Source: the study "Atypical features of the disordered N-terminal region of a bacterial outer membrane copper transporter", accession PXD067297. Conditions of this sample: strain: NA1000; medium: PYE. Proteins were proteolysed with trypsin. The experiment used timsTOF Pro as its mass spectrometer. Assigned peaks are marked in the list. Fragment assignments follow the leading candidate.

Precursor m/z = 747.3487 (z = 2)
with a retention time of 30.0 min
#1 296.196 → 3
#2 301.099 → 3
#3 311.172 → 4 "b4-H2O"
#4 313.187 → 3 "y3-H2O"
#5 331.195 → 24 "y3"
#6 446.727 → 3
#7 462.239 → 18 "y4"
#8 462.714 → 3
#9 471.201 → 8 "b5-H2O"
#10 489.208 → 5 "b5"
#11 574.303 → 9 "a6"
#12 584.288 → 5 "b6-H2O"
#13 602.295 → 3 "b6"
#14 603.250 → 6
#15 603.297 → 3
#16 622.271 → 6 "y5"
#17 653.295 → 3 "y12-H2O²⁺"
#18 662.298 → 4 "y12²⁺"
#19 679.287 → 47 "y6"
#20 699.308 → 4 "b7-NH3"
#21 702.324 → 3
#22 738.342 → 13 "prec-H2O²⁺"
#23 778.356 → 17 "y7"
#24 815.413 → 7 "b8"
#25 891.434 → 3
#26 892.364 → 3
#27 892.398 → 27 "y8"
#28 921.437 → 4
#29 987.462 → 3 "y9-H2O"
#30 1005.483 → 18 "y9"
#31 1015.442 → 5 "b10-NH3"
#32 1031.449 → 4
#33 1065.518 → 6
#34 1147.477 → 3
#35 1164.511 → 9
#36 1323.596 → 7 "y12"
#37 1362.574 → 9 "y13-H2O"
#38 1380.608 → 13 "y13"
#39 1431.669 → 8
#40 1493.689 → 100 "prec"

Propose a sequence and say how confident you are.
LGGTC(cam)LNVGC(cam)MPSK
How sure: very high, 99%
Could also be: none found

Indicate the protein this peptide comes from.
Dihydrolipoyl dehydrogenase (CCNA_00346, A0A0H3C3C8), residues 38 to 51.

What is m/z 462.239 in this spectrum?
For m/z 462.239, the assignment is y4: the last 4 residues (MPSK), charge 1+.

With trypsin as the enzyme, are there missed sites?
None were missed.